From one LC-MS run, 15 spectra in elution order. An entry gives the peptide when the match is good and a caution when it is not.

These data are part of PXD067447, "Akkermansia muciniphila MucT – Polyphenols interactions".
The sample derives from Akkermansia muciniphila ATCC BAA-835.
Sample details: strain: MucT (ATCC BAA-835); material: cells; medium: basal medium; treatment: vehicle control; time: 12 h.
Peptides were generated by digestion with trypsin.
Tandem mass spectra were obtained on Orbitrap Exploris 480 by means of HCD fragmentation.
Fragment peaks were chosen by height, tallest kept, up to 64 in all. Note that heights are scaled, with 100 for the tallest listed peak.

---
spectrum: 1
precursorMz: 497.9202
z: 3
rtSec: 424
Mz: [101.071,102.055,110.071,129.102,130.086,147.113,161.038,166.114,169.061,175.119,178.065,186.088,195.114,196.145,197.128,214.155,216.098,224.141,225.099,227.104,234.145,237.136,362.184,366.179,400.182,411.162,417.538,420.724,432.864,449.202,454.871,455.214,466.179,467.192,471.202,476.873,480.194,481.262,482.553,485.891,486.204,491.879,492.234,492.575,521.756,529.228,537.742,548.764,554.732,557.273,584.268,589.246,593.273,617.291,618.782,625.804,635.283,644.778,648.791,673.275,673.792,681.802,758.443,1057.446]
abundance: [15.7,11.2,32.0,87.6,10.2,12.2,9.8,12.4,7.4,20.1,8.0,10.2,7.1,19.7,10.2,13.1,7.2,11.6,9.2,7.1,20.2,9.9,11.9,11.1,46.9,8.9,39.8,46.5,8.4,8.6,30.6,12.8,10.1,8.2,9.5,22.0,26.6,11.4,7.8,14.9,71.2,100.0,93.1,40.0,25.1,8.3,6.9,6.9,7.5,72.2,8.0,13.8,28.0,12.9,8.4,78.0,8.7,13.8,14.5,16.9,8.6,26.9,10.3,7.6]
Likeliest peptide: QLHASDSHGVERR (confident, 99%)
Fragment annotation: y_11++ at 625.804 | y_10++ at 557.273 | y_7++ at 420.724 | y_11+++ at 417.538 | H immonium at 110.071 | y_9++ at 521.756 | y_1+ at 175.119 | a_1+ at 101.071 | a_2+ at 214.155 | y_11-NH3++ at 617.291 | y_2++ at 166.114 | b_3-NH3+ at 362.184 | b_2-H2O+ at 224.141 | E immonium at 102.055 | HASD internal at 411.162 | b_6-NH3+ at 635.283 | y_10-NH3++ at 548.764

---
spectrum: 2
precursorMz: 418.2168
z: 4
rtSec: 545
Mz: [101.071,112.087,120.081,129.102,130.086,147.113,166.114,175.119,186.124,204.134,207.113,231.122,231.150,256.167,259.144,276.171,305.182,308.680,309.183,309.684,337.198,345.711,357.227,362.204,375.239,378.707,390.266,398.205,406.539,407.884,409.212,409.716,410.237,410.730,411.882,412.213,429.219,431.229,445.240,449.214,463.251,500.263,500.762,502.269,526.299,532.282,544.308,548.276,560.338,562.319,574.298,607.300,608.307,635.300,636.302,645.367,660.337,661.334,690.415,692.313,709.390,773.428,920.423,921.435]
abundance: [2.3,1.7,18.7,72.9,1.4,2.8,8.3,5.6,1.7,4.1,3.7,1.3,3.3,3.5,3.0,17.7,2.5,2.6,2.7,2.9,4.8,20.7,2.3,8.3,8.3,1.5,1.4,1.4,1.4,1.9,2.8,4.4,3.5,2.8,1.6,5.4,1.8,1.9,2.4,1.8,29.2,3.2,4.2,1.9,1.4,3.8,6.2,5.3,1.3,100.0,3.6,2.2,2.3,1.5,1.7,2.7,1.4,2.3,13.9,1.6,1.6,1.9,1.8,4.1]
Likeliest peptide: GKHQSEMVQLDKNR (probable, 90%)
Fragment annotation: y_1+ at 175.119 | y_4+ at 532.282 | y_5+ at 645.367 | Q immonium at 101.071 | y_8++ at 502.269 | y_6+ at 773.428 | b_8++ at 449.214 | R-NH3 immonium at 112.087 | b_2+ at 186.124 | y_6-NH3++ at 378.707

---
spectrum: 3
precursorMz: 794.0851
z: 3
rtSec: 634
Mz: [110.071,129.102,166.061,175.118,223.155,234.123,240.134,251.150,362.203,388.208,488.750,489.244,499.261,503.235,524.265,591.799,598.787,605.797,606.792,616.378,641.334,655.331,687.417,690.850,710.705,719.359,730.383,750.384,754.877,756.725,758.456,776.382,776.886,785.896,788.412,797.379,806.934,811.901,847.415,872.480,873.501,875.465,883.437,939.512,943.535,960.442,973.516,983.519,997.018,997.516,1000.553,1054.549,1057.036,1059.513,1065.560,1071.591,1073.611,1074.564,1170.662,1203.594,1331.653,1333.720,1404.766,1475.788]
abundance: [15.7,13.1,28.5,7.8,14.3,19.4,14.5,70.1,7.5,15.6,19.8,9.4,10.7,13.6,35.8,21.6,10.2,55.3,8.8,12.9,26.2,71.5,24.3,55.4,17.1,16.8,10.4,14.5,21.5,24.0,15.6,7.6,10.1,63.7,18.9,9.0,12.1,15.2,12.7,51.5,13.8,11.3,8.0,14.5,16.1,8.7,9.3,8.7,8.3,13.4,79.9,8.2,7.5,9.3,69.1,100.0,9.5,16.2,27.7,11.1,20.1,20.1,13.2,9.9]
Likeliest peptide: IHHDKHHAAYVAGANAAAEKLR (confident, 99%)
Fragment annotation: y_11+ at 1071.591 | y_10+ at 1000.553 | b_11++ at 655.331 | b_2+ at 251.150 | y_20++ at 1065.560 | b_12++ at 690.850 | b_10++ at 605.797 | y_8+ at 872.480 | b_9++ at 524.265 | y_12+ at 1170.662 | y_6+ at 687.417 | b_14++ at 754.877 | y_13+ at 1333.720 | b_8++ at 488.750 | precursor-NH3+++ at 788.412 | y_20+++ at 710.705 | b_13++ at 719.359 | y_9+ at 943.535 | H immonium at 110.071 | y_7+ at 758.456 | b_3+ at 388.208 | b_15++ at 811.901 | b_6-H2O+ at 750.384 | y_18++ at 939.512 | a_2+ at 223.155 | b_4+ at 503.235 | y_19++ isotope at 997.516 | y_14+ at 1404.766 | y_5+ at 616.378 | b_16++ at 847.415 | y_16++ at 806.934 | y_17++ at 875.465 | y_15+ at 1475.788 | y_10-NH3+ at 983.519 | y_19++ at 997.018 | y_11-NH3+ at 1054.549 | y_1+ at 175.118 | y_20-NH3++ at 1057.036
Apparently also in the isolation window: EKGAETTPYLHGTGK (2+), giving y_4+ at 362.203 | y_5+ at 499.261 | y_9+ at 973.516 | y_10+ at 1074.564 | y_11+ at 1203.594 | y_13+ at 1331.653

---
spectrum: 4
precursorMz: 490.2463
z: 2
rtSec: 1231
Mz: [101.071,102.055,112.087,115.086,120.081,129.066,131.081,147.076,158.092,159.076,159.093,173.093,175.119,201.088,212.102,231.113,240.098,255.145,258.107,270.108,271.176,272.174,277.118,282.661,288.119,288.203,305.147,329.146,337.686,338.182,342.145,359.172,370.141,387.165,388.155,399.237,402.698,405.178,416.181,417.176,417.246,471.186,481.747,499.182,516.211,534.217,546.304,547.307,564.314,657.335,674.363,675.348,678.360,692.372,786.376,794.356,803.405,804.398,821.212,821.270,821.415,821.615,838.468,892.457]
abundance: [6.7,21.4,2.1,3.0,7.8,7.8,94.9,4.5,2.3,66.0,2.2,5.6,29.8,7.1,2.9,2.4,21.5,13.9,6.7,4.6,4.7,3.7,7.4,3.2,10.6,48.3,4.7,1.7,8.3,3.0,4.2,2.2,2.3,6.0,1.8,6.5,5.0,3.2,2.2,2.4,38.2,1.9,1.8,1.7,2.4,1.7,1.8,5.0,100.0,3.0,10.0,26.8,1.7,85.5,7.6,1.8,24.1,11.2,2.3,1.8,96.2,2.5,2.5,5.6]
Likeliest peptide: SAEQFEIR (confident, 99%)
Fragment annotation: y_4+ at 564.314 | y_6+ at 821.415 | a_2+ at 131.081 | y_5+ at 692.372 | b_2+ at 159.076 | y_2+ at 288.203 | y_3+ at 417.246 | y_1+ at 175.119 | y_5-NH3+ at 675.348 | y_6-H2O+ at 803.405 | EQ-H2O internal at 240.098 | E immonium at 102.055 | b_3+ at 288.119 | y_5-H2O+ at 674.363 | y_5-H2O++ at 337.686 | F immonium at 120.081 | FE internal at 277.118 | AE internal at 201.088 | Q immonium at 101.071 | EQ internal at 258.107 | y_3-H2O+ at 399.237 | EQF-H2O internal at 387.165 | y_7+ at 892.457 | AE-CO internal at 173.093 | y_6-NH3++ at 402.698 | y_2-NH3+ at 271.176 | b_3-H2O+ at 270.108 | EQF internal at 405.178 | y_4++ at 282.661 | y_1-NH3+ at 158.092 | b_4+ at 416.181 | R-NH3 immonium at 112.087 | y_4-H2O+ at 546.304 | EQFE internal at 534.217 | AEQ internal at 329.146

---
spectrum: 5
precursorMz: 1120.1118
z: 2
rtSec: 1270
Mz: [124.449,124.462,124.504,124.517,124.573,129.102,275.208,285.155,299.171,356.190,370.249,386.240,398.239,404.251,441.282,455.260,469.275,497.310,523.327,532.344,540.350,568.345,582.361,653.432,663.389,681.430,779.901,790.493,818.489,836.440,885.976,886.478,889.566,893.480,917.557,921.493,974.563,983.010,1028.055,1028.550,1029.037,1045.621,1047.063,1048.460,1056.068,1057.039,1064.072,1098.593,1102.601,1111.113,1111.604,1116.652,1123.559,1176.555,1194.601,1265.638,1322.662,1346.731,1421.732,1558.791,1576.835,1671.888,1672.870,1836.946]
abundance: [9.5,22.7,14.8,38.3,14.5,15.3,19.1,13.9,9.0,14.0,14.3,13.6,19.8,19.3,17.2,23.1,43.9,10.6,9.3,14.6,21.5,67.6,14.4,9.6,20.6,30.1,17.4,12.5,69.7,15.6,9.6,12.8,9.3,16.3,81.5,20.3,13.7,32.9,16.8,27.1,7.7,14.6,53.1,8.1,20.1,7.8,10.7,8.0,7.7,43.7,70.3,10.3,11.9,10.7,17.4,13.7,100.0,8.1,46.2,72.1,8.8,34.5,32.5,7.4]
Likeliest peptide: LAGGVAVIHVGAATETEMKEKK (confident, 99%)
Fragment annotation: y_12+ at 1322.662 | b_10+ at 917.557 | y_14+ at 1558.791 | precursor-NH3++ at 1111.604 | b_9+ at 818.489 | b_7+ at 568.345 | b_21++ at 1047.063 | y_13+ at 1421.732 | b_6+ at 469.275 | precursor-H2O++ at 1111.113 | y_15+ at 1671.888 | b_20++ at 983.010 | b_8+ at 681.430 | y_20++ isotope at 1028.550 | a_7+ at 540.350 | y_5+ at 663.389 | y_17++ at 921.493 | b_5+ at 398.239 | y_3+ at 404.251 | y_2+ at 275.208 | y_14++ at 779.901 | y_10+ at 1194.601 | a_6+ at 441.282 | y_20++ at 1028.055 | y_7+ at 893.480 | y_15++ at 836.440 | y_1-H2O+ at 129.102 | b_12+ at 1045.621 | y_4+ at 532.344 | AGGV internal at 285.155 | y_11+ at 1265.638 | y_3-H2O+ at 386.240 | y_16++ isotope at 886.478 | a_9+ at 790.493 | y_9+ at 1123.559 | b_13+ at 1116.652 | y_16++ at 885.976 | a_8+ at 653.432 | a_10+ at 889.566 | b_4+ at 299.171 | b_17+ at 1576.835 | b_15+ at 1346.731

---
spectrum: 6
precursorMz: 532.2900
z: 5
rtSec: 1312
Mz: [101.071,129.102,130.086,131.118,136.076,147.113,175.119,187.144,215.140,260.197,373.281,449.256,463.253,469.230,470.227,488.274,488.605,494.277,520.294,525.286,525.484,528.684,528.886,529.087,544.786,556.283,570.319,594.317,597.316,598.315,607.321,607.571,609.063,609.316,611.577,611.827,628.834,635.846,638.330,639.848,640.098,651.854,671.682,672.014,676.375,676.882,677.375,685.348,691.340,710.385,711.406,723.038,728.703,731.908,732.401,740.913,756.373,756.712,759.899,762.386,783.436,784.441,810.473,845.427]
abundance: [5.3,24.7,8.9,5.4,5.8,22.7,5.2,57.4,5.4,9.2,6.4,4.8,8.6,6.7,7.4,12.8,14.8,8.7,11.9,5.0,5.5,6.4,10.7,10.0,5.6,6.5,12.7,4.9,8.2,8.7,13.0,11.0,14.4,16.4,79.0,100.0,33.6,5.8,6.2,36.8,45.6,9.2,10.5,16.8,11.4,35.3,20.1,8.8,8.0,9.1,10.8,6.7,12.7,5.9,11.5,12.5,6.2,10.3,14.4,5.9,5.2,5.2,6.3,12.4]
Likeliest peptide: TINRLEKFHYVPREDGGNGTLLK (probable, 90%)
Fragment annotation: y_3++ at 187.144 | y_12++ at 628.834 | y_1-H2O+ at 129.102 | y_1+ at 147.113 | b_17+++ isotope at 672.014 | y_14++ at 759.899 | b_19+++ at 728.703 | b_9++ at 570.319 | b_12-H2O++ at 740.913 | precursor-NH3^5 at 528.886 | b_17+++ at 671.682 | precursor-NH3^5 isotope at 529.087 | b_10++ at 651.854 | y_2+ at 260.197 | b_6-NH3+ at 710.385 | y_1-NH3+ at 130.086 | y_3+ at 373.281 | precursor-H2O^5 at 528.684 | b_20+++ at 762.386 | Y immonium at 136.076 | b_2+ at 215.140

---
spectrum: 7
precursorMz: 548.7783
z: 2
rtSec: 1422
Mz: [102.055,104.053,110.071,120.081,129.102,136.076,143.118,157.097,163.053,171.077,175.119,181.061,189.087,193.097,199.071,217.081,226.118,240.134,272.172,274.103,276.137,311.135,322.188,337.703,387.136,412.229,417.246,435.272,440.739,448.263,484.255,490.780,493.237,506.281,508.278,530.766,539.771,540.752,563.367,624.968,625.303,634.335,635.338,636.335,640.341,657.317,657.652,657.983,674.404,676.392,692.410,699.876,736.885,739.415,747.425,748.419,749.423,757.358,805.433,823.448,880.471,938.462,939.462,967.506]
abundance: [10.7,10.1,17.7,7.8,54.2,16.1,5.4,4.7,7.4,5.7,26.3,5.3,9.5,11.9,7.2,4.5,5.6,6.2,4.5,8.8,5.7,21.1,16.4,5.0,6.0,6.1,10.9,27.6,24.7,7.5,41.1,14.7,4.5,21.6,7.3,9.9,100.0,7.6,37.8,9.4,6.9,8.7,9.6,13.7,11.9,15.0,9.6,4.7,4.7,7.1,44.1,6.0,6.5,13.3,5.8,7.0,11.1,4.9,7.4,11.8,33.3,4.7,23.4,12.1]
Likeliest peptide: ESGMEKLFR (confident, 99%)
Fragment annotation: precursor-H2O++ at 539.771 | y_5+ at 692.410 | y_8++ at 484.255 | y_4+ at 563.367 | y_7+ at 880.471 | y_3+ at 435.272 | y_1+ at 175.119 | y_7++ at 440.739 | y_2+ at 322.188 | y_8+ at 967.506 | y_6+ at 823.448 | a_1+ at 102.055 | M immonium at 104.053 | a_2+ at 189.087 | b_3+ at 274.103 | F immonium at 120.081 | y_6-H2O+ at 805.433 | b_2-H2O+ at 199.071 | y_6++ at 412.229 | b_4-H2O+ at 387.136 | y_5-H2O++ at 337.703 | b_7-H2O+ at 757.358 | y_5-H2O+ at 674.404 | b_2+ at 217.081

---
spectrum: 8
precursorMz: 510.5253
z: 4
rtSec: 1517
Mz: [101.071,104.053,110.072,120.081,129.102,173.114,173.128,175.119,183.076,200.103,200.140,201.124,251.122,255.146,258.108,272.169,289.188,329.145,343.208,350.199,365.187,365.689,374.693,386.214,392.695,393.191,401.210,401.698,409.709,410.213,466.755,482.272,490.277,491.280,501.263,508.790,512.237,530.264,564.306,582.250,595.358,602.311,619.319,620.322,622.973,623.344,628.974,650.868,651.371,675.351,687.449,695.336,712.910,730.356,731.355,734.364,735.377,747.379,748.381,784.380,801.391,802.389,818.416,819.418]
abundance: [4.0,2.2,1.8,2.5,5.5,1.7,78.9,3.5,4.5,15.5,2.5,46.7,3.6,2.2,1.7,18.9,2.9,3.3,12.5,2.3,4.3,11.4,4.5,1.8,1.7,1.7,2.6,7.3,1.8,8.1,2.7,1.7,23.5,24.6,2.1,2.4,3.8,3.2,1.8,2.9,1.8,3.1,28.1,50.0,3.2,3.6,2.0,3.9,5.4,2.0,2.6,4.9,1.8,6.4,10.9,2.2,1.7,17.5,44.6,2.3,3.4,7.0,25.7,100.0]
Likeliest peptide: SLHEDIVTQDDVSIRIAK (probable, 90%)
Fragment annotation: a_2+ at 173.128 | b_2+ at 201.124 | y_1-H2O+ at 129.102 | b_6+ at 695.336 | Q immonium at 101.071 | y_11++ at 623.344 | b_5+ at 582.250 | y_6+ at 687.449 | y_2-H2O+ at 200.140 | y_9++ at 508.790 | H immonium at 110.072 | y_10-NH3++ at 564.306
Apparently also in the isolation window: SLAQEFAPR (2+), giving y_1+ at 175.119 | y_2+ at 272.169 | y_3+ at 343.208 | y_4+ at 490.277 | y_5+ at 619.319 | y_6+ at 747.379 | y_7+ at 818.416

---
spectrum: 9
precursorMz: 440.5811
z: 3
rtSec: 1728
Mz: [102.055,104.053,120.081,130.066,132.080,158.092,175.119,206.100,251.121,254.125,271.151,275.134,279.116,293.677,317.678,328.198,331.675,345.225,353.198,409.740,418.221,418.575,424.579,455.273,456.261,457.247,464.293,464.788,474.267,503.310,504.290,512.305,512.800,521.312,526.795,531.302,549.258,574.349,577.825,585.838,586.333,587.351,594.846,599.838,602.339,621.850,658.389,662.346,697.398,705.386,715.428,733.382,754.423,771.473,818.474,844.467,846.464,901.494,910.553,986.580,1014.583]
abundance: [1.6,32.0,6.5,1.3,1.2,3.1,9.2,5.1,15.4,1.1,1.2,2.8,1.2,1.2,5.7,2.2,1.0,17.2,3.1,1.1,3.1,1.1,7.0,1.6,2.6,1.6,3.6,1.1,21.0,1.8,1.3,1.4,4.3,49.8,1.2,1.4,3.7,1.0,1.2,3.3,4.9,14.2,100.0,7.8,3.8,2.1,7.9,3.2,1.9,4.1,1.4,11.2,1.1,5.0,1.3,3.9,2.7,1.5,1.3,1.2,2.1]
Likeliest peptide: MFNRLALEGLR (confident, 99%)
Fragment annotation: y_10++ at 594.846 | y_9++ at 521.312 | M immonium at 104.053 | y_4+ at 474.267 | y_3+ at 345.225 | a_2+ at 251.121 | y_5+ at 587.351 | b_6+ at 733.382 | y_1+ at 175.119 | y_6+ at 658.389 | F immonium at 120.081 | y_7+ at 771.473 | y_10-NH3++ at 586.333 | y_9-NH3++ at 512.800 | a_6+ at 705.386 | b_4+ at 549.258 | y_8++ at 464.293 | y_10-H2O++ at 585.838 | b_5+ at 662.346 | FNR internal at 418.221 | y_1-NH3+ at 158.092 | b_4++ at 275.134 | b_7+ at 846.464 | y_4-H2O+ at 456.261 | y_3-NH3+ at 328.198 | E immonium at 102.055 | NRLA internal at 455.273 | FNRL internal at 531.302 | y_9-H2O++ at 512.305 | y_8-NH3+ at 910.553 | a_7+ at 818.474 | b_2+ at 279.116 | NR internal at 271.151 | b_5++ at 331.675

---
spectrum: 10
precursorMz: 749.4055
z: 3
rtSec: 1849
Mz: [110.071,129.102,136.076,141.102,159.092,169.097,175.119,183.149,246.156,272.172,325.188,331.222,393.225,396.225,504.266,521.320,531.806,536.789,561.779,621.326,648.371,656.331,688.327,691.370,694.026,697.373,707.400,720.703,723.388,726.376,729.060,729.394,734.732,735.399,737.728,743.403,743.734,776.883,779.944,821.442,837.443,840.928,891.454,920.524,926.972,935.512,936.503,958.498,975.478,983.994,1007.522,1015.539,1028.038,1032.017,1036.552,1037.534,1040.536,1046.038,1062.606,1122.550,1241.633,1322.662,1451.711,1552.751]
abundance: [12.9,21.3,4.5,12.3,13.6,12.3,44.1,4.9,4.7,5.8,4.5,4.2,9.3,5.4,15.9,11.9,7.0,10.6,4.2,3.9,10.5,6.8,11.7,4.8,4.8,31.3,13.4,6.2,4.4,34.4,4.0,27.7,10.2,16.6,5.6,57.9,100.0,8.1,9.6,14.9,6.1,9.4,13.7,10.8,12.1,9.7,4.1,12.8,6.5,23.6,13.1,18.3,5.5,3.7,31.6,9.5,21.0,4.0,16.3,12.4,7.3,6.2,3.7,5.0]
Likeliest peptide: TSDRIDFVGGIRGLGELERR (possible, 60%)
Fragment annotation: precursor-NH3+++ at 743.734 | precursor-H2O+++ at 743.403 | y_1+ at 175.119 | b_19++ at 1036.552 | b_14-H2O++ at 735.399 | b_18++ at 958.498 | b_6+ at 688.327 | y_17+++ at 648.371 | y_14++ at 779.944 | b_19-NH3++ at 1028.038 | y_2+ at 331.222

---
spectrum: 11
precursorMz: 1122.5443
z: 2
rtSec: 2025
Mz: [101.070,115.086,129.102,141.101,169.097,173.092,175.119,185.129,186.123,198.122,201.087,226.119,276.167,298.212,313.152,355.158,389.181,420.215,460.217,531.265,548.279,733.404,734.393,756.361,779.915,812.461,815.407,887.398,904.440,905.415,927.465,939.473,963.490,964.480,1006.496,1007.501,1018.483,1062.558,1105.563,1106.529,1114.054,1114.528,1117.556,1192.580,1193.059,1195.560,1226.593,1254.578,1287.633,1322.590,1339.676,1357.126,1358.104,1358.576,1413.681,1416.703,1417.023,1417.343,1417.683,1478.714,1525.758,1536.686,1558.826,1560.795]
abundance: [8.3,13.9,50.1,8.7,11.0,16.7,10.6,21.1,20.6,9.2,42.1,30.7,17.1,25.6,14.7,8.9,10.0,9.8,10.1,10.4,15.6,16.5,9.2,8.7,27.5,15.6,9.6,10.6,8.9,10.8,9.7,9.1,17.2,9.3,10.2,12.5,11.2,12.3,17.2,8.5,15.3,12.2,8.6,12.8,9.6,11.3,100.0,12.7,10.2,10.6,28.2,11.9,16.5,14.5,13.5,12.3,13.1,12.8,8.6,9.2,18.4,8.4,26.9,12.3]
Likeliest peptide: GGALGMTMWLPSDDKMHQLR (probable, 90%)
Fragment annotation: y_10+ at 1226.593 | y_11+ at 1339.676 | y_12+ at 1525.758 | y_6+ at 812.461 | b_10+ at 1018.483 | y_1+ at 175.119 | Q immonium at 101.070
Apparently also in the isolation window: IALIEYKDGEKSYILAPTGLQVGMKVESGQK (3+), giving b_2+ at 185.129 | b_3+ at 298.212 | y_9+ at 963.490 | y_10+ at 1062.558 | y_15+ at 1558.826

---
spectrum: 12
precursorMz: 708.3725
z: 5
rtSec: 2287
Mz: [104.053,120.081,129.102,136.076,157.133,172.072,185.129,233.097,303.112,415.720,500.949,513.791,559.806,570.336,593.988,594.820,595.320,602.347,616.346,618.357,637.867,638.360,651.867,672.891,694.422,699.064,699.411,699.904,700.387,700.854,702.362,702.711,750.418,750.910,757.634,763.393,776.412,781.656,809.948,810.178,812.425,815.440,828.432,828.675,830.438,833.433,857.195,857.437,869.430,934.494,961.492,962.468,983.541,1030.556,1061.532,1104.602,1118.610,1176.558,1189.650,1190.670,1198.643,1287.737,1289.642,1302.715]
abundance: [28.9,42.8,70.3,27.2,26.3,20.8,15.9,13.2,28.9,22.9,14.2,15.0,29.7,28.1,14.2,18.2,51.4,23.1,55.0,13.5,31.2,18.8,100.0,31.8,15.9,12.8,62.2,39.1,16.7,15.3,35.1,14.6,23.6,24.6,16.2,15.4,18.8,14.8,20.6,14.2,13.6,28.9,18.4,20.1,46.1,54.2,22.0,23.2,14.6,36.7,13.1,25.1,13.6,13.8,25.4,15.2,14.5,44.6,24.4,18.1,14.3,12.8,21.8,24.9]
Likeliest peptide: NGMLVAQDFFRKNGLEFAPQAVAVTGTGSRLDK (probable, 90%)
Fragment annotation: y_1-H2O+ at 129.102 | y_8+ at 833.433 | F immonium at 120.081 | y_9+ at 934.494 | y_13++ at 637.867 | b_3+ at 303.112 | y_8-H2O+ at 815.440 | M immonium at 104.053 | y_15++ at 750.418 | y_12++ at 602.347 | b_2+ at 172.072 | y_7+ at 776.412 | y_11+ at 1104.602 | y_5+ at 618.357

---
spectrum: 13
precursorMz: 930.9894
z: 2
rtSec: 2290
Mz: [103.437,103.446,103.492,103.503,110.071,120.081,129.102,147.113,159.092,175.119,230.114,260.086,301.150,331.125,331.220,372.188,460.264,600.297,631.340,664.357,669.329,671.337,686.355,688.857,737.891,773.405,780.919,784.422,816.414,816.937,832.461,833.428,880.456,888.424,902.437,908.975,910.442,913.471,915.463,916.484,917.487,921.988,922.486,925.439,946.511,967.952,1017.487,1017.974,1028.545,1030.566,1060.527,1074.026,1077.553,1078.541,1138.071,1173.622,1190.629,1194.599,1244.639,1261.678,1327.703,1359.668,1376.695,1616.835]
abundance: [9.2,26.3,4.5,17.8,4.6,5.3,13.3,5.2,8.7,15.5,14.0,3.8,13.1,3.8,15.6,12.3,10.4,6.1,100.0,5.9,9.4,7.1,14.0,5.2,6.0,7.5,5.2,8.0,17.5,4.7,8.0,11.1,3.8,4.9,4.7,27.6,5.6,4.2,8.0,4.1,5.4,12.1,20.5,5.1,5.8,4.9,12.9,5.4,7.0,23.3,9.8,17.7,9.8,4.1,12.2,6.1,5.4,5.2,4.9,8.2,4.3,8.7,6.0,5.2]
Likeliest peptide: TQAALDALMIFPEERR (confident, 99%)
Fragment annotation: y_10++ at 631.340 | precursor-H2O++ isotope at 922.486 | y_2+ at 331.220 | y_1+ at 175.119 | y_5+ at 686.355 | b_2+ at 230.114 | b_3+ at 301.150 | b_4+ at 372.188 | precursor-H2O++ at 921.988 | y_6+ at 833.428 | y_3+ at 460.264 | y_8+ at 1077.553 | y_8-NH3+ at 1060.527 | y_5-NH3+ at 669.329 | y_11-NH3+ at 1359.668 | y_10+ at 1261.678 | b_8+ at 784.422 | b_9+ at 915.463 | b_7+ at 671.337 | b_10+ at 1028.545 | y_9-NH3+ at 1173.622 | b_6+ at 600.297 | y_11+ at 1376.695 | y_7+ at 946.511 | y_9+ at 1190.629 | F immonium at 120.081 | y_11++ at 688.857 | y_13++ at 780.919 | y_10-NH3+ at 1244.639 | y_15++ at 880.456

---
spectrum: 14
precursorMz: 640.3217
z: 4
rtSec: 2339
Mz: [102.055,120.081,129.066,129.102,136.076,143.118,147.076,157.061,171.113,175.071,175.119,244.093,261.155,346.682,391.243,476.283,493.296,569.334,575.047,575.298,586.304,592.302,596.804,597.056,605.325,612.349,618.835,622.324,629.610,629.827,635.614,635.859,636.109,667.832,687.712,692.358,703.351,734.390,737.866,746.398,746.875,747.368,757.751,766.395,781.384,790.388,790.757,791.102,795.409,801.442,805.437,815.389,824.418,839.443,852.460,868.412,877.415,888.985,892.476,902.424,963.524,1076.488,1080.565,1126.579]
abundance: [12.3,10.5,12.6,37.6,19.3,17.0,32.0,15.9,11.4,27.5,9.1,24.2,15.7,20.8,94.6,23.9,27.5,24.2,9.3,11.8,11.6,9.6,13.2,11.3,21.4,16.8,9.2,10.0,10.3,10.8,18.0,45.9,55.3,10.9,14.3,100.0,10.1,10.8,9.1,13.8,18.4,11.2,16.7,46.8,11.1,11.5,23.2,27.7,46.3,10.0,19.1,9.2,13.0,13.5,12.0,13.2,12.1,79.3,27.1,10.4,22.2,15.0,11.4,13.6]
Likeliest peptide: SSSPAMRDMLKDLYASISESKNK (confident, 99%)
Fragment annotation: y_6+ at 692.358 | y_20+++ at 766.395 | y_21+++ at 795.409 | y_1-H2O+ at 129.102 | a_2+ at 147.076 | b_2+ at 175.071 | y_8+ at 892.476 | b_3-H2O+ at 244.093 | y_4+ at 476.283 | y_5+ at 605.325 | y_6++ at 346.682 | Y immonium at 136.076 | y_7+ at 805.437 | b_2-H2O+ at 157.061 | y_2+ at 261.155 | b_10+ at 1076.488 | y_10+ at 1126.579 | y_21++++ at 596.804 | b_16-H2O++ at 868.412 | y_22+++ at 824.418 | E immonium at 102.055 | b_16++ at 877.415 | y_20++++ isotope at 575.298 | y_21++++ isotope at 597.056 | y_20++++ at 575.047

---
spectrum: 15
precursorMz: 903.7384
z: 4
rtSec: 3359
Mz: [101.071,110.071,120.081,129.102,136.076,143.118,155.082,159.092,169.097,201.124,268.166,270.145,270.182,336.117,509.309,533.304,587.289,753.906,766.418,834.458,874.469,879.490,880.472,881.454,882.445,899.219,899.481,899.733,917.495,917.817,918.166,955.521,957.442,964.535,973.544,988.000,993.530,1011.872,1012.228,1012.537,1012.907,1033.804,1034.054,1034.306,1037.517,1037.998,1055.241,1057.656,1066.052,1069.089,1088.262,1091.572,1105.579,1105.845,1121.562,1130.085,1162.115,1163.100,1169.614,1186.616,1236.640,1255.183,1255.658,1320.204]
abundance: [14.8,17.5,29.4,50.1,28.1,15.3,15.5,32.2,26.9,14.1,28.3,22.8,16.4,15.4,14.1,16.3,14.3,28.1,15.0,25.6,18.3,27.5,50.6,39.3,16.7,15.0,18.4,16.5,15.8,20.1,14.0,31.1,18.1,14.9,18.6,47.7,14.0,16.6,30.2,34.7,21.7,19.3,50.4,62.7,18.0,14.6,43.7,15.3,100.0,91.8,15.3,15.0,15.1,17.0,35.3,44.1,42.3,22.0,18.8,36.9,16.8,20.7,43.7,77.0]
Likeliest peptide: TSVMSVVGLVPAVLQGVNVDDLLEGARLMDEKTR (probable, 90%)
Fragment annotation: y_19++ at 1066.052 | y_24++ at 1320.204 | y_24+++ at 880.472 | y_17++ at 988.000 | y_20++ at 1130.085 | y_15++ at 881.454 | y_21++ at 1186.616 | y_20-NH3++ at 1121.562 | b_10-H2O+ at 955.521 | VPA internal at 268.166 | b_3-H2O+ at 270.145 | b_10+ at 973.544 | precursor-NH3++++ at 899.481 | b_9+ at 874.469 | y_18++ at 1037.517 | precursor-NH3++++ isotope at 899.733 | VGL internal at 270.182 | y_4+ at 533.304 | y_13++ at 766.418 | precursor-H2O++++ at 899.219 | Q immonium at 101.071 | b_6-H2O+ at 587.289 | PAVLQ internal at 509.309